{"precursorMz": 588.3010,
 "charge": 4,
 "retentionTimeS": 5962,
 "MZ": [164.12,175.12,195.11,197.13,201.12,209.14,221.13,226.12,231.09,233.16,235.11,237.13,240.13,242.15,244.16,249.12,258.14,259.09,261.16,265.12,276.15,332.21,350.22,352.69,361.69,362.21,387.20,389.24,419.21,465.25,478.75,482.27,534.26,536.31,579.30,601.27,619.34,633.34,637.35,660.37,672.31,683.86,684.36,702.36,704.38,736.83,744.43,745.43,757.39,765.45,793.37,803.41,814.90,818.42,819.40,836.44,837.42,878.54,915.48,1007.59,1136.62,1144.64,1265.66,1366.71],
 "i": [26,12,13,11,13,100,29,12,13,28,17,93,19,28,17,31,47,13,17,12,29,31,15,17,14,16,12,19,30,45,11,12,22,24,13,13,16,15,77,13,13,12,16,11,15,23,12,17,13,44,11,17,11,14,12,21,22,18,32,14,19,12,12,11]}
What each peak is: nothing assigned
Proposed sequence: unassigned

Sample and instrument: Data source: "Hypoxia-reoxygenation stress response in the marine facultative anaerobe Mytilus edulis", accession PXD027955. The specimen is from Mytilus edulis. Sample conditions: material: digestive gland mitochondria; extract: phosphoprotein enrichment; treatment: hypoxia-reoxygenation (10 min anoxia, 15 min reoxygenation). The proteins were cleaved with trypsin. The mass spectrometer used for acquisition was Q Exactive.